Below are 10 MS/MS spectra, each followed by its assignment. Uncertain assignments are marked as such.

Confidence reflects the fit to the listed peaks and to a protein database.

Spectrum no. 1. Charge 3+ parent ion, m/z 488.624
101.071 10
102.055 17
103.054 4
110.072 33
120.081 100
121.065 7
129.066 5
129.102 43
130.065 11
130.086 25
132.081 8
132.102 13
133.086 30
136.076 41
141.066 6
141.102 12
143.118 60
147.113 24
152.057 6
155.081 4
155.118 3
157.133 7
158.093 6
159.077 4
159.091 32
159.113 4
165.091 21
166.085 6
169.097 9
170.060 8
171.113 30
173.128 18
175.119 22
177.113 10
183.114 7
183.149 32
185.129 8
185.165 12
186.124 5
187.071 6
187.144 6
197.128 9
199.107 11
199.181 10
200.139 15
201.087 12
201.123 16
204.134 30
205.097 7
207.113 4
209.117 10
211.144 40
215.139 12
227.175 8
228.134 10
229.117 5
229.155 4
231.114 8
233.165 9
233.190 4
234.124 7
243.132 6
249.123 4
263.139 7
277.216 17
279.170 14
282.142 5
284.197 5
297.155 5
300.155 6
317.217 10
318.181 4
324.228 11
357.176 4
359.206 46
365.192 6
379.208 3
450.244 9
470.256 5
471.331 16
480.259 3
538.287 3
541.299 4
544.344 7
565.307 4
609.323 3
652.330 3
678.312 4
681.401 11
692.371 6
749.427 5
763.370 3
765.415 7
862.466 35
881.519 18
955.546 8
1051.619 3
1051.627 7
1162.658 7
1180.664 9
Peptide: no reliable match

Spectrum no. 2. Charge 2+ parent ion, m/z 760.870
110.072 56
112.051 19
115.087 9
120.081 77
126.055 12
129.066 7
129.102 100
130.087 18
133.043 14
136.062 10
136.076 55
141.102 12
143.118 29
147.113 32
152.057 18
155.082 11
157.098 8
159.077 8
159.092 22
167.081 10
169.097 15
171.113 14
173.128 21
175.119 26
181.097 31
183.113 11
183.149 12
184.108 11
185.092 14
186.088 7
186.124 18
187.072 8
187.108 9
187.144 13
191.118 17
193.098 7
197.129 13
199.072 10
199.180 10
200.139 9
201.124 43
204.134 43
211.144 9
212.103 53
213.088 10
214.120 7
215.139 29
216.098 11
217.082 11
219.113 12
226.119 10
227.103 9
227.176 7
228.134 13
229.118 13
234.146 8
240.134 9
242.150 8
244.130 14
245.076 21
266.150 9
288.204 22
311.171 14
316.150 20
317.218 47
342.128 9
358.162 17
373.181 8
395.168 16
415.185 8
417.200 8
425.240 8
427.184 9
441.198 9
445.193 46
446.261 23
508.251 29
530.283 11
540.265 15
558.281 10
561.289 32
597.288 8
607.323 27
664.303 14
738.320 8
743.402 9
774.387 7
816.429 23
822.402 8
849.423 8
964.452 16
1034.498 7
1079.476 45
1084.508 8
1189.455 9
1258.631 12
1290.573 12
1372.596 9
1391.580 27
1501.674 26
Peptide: DAAHLVNQDDPNVL 90%
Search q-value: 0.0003; Protein: Alanine--tRNA ligase, cytoplasmic (Aars1, Q8BGQ7)
Marked peaks: imm H 110.072, b10 1079.476, b5 508.251, b6 607.323, b9 964.452, b4 395.168, y5-NH3 540.265, b12 1290.573, y4-NH3 425.240, b2 187.072, a2 159.077, b8 849.423

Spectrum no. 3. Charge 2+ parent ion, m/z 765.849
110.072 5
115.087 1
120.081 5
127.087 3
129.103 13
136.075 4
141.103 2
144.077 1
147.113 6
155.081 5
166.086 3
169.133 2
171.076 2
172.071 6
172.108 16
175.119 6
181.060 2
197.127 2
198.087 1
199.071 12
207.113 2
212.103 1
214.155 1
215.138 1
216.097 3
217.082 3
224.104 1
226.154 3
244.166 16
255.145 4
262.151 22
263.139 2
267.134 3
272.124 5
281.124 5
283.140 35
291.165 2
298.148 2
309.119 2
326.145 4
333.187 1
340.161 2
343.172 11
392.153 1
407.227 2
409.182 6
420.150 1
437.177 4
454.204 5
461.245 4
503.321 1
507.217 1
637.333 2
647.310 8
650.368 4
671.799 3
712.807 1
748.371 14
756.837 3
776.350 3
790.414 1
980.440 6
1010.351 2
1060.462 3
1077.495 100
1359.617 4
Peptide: [+57.0215]-GGPGQPGFEGEQGTR 70%
Marked peaks: y10 1077.495, internal-PGQ 283.140, y6 647.310, y9 980.440, y1 175.119, b2 172.071, b5 454.204, internal-GP 155.081, imm F 120.081, b4 326.145, b5-NH3 437.177, y4 461.245, y13 1359.617, y13-NH3(2+) 671.799, precursor-H2O(2+) 756.837, y7 776.350, internal-GP-CO 127.087, y10-NH3 1060.462, internal-GPGQ 340.161, a4 298.148, y3 333.187, internal-GPG 212.103, a2 144.077

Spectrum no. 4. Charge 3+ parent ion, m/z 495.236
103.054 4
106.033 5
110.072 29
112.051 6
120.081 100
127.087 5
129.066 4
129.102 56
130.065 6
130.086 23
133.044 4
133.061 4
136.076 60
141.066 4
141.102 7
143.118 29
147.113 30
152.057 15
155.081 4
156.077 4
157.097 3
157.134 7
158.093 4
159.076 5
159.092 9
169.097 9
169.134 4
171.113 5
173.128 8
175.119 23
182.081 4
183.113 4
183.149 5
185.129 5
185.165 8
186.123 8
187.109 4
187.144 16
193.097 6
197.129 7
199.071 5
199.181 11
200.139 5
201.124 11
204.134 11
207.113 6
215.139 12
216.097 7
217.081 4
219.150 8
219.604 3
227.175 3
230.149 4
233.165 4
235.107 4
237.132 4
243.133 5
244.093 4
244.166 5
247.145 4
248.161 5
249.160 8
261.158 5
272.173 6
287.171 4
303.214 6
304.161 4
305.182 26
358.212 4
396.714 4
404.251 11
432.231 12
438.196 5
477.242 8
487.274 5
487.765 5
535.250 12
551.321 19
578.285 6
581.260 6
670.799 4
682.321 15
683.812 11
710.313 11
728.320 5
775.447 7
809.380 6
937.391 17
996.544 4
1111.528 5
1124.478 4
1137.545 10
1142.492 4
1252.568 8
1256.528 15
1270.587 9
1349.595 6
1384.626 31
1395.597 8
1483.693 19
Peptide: VNDTIQIDLETGK with a calcium ion in place of two protons (+37.947 Da); the site is not settled 90%
Protein: Small ribosomal subunit protein eS4 (Rps4x, P62702)
Marked peaks: y1-H2O 129.102, y12 1384.626, y1 147.113, y3 305.182, y1-NH3 130.086, precursor 1483.693, b8 937.391, y2 204.134, y12-H2O(2+) 683.812, y10-H2O 1137.545, y11 1270.587, y11-H2O 1252.568, a2 186.123, y10(2+) 578.285, y2-NH3 187.109, y3-H2O 287.171

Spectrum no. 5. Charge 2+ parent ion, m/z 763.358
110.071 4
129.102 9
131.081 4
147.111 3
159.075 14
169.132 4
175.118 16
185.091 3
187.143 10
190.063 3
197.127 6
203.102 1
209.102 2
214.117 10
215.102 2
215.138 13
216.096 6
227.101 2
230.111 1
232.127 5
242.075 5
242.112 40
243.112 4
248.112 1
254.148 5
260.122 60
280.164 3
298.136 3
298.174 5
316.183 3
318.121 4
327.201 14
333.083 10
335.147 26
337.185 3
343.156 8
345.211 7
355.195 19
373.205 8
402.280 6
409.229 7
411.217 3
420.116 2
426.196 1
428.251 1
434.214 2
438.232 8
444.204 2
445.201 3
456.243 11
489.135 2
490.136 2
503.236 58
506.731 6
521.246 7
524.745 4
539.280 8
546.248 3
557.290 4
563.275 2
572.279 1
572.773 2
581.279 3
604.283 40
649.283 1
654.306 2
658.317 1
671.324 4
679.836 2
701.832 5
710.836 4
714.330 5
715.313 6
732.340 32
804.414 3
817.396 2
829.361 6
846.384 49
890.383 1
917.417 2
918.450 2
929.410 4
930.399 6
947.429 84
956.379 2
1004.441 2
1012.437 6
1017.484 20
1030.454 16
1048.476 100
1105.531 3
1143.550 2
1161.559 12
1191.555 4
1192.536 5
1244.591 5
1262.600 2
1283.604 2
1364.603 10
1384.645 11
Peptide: unidentified

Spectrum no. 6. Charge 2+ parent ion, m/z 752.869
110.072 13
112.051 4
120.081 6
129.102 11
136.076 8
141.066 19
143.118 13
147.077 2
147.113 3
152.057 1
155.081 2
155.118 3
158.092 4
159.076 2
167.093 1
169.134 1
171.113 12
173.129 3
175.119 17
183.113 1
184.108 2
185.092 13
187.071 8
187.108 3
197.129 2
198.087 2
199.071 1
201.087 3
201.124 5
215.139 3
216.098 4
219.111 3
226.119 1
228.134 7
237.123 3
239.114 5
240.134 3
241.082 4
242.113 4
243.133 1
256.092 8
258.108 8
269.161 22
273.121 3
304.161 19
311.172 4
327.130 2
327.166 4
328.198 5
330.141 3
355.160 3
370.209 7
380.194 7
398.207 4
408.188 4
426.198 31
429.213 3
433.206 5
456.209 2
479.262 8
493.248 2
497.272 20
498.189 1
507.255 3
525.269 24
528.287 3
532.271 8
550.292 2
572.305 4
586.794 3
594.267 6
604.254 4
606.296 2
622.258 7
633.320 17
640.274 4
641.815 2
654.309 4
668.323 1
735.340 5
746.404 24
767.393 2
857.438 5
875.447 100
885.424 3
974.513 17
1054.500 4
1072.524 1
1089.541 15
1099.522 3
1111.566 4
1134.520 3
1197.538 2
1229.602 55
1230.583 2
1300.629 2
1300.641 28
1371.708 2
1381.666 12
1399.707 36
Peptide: VAGM[+57.0215]DVELTVEER 70%
Marked peaks: y7 875.447, y6 746.404, y2 304.161, y8 974.513, y5 633.320, y1 175.119, y9 1089.541, a2 143.118, b2 171.113, y4 532.271, b3 228.134, y3 433.206, y7-H2O 857.438, y1-NH3 158.092, b10 1072.524

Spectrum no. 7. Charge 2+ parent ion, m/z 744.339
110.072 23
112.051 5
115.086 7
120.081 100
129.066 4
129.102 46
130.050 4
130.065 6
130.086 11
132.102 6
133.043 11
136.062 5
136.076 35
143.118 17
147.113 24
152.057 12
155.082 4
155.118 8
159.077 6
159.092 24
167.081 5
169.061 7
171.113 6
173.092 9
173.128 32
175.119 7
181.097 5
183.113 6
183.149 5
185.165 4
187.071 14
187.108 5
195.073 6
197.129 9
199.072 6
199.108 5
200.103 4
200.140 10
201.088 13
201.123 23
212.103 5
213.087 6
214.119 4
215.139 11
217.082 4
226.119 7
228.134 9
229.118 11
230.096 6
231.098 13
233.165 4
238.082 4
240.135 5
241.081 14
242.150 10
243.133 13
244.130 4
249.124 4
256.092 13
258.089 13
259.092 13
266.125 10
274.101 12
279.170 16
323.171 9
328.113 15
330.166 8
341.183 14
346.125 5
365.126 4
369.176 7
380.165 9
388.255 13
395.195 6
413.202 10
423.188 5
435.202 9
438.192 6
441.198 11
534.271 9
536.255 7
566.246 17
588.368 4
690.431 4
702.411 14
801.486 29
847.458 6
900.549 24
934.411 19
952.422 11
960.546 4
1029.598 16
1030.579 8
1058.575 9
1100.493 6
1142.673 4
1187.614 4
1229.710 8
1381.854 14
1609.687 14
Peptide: EGSIWNHQPC[+57.0215]FL 65%
Marked peaks: imm F 120.081, imm W 159.092, imm H 110.072, b8-H2O 934.411, internal-WNHQ 566.246, y2 279.170, b2 187.071, b3-H2O 256.092, b3 274.101, b8 952.422, imm C(cam) 133.043, internal-NHQ 380.165, b4-H2O 369.176, b2-H2O 169.061, y4 536.255, a2 159.077, internal-WNH 438.192, y1 132.102

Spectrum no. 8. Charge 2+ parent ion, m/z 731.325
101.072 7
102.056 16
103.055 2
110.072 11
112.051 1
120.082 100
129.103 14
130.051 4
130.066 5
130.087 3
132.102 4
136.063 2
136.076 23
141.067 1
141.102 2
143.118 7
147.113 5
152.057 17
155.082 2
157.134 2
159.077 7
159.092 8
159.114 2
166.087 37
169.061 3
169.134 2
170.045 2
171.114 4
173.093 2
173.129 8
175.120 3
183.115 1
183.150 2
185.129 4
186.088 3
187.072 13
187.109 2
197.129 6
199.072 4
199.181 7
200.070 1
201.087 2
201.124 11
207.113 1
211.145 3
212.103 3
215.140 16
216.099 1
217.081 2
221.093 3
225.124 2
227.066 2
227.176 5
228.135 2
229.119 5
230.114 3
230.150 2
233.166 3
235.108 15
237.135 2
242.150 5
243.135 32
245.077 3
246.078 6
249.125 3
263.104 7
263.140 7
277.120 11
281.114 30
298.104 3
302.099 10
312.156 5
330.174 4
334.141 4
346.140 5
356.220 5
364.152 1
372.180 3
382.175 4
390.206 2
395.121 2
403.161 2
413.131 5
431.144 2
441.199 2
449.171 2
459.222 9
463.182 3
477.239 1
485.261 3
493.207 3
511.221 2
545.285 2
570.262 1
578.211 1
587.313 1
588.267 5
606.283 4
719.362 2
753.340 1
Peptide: IEIESFFEGEDF 99%
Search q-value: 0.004; Protein: Endoplasmic reticulum chaperone BiP (Hspa5, P20029)
Marked peaks: imm F 120.082, y1 166.087, b2 243.135, y2 281.114, imm E 102.056, a2 215.140, internal-GED 302.099, y2-H2O 263.104, internal-ESF-H2O 346.140, b3 356.220, internal-FEG 334.141, internal-SFF 382.175, b4 485.261, internal-EIE 372.180, internal-FEGE 463.182, b2-H2O 225.124, y4-H2O 449.171, b6 719.362, internal-ESFF 511.221, internal-EGED 431.144, y5-H2O 578.211, internal-IESF 477.239, internal-ESF 364.152

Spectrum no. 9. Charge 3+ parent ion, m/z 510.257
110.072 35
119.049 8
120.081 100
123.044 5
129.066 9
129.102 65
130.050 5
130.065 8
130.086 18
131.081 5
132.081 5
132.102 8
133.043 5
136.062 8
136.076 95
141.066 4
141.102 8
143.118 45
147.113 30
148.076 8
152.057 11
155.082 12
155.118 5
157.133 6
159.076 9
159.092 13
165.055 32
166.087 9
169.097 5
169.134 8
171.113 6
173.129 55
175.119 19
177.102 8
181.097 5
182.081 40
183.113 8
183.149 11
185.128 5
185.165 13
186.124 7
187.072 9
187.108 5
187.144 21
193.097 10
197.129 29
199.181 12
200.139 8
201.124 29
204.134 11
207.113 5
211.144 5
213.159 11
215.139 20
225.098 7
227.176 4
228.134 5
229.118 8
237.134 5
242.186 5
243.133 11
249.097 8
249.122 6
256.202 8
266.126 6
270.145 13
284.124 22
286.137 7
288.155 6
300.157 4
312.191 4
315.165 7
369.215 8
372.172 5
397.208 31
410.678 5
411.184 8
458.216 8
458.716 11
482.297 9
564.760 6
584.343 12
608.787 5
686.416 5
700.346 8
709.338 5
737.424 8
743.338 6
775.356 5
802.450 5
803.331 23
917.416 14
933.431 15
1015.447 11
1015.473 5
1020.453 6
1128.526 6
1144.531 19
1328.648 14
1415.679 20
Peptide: ISSLLEEQFQQGK plus a sodium ion in place of a proton (+21.982 Da), site not determined 90%
Protein: Small ribosomal subunit protein eS8 (Rps8, P62242)
Marked peaks: imm F 120.081, y1-H2O 129.102, a2 173.129, y1 147.113, b2 201.124, y12 1415.679, y1-NH3 130.086, y11 1328.648, b3-H2O 270.145, y2 204.134, y8 1015.447, b2-H2O 183.113, y3-NH3 315.165, y2-H2O 186.124, y9 1128.526, b3 288.155, y2-NH3 187.108

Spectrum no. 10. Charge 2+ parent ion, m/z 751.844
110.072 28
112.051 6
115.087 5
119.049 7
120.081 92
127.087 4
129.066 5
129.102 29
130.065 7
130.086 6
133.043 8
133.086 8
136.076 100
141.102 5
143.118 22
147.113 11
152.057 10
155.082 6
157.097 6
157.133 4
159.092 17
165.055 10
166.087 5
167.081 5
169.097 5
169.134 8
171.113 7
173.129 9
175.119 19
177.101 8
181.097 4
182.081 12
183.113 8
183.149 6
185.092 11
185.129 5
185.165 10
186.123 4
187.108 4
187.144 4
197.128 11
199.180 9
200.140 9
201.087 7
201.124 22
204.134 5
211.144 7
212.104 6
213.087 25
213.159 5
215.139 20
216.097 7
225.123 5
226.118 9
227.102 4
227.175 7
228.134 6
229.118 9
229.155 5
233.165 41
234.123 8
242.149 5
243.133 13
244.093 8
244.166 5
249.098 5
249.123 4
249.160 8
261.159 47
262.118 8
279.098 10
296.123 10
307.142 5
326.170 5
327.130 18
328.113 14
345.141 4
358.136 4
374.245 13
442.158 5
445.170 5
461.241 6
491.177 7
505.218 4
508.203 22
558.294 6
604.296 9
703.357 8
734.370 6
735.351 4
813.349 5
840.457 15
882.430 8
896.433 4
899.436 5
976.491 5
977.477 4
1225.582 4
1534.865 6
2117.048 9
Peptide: FLLYTNENPDNY 75%
Marked peaks: imm Y 136.076, imm F 120.081, b2 261.159, a2 233.165, y4 508.203, internal-NPD 327.130, b3 374.245, y1 182.081, y2-NH3 279.098, y2 296.123, y4-NH3 491.177, b8-H2O 977.477, internal-NEN 358.136, internal-TNE 345.141

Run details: The biological material was derived from Mus musculus. Proteins were subjected to digestion with trypsin. The mass spectrometer was timsTOF. Peaks come from MaxQuant's processed lists, in which most multiply charged fragments are given as 1+.